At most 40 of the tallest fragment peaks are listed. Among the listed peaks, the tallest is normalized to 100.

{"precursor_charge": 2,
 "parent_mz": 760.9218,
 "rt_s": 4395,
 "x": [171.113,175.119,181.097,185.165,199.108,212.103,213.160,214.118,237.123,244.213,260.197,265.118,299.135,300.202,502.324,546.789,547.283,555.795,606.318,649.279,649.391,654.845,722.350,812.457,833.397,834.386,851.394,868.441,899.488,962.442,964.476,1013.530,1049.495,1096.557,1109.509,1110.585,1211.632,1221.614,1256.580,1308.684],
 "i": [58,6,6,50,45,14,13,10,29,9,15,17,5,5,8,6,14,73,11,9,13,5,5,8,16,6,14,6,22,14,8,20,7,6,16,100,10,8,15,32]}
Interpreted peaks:
260.197: y2
502.324: y4
649.391: y5
812.457: y6
899.488: y7
1013.530: y8
1110.585: y9
555.795: y9++
1211.632: y10
606.318: y10++
1308.684: y11
654.845: y11++
213.160: b2
546.789: y9-H2O++
547.283: y9-NH3++
185.165: a2
171.113: internal PT-CO
181.097: internal PT-H2O
199.108: internal PT
212.103: internal PN
299.135: internal PNS
722.350: internal PNSYFL
Peptide candidates:
#1 LVPTPNSYFLEIK [99%]
PTMs: none
Theoretical neutral mass: 1519.8286 Da
Precursor mass error: +0.3 ppm
Bond coverage: 9 of 12
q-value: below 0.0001

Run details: Sampled organism(s): Entamoeba histolytica HM-1:IMSS. Experimental condition: strain: HM-1:IMSS; material: trophozoites; genotype: HA-EhRacM overexpression; treatment: DSP crosslinking; medium: BIS medium; extract: anti-HA co-immunoprecipitation eluate. Proteins were proteolysed with trypsin. Instrument of acquisition: Orbitrap Fusion Lumos.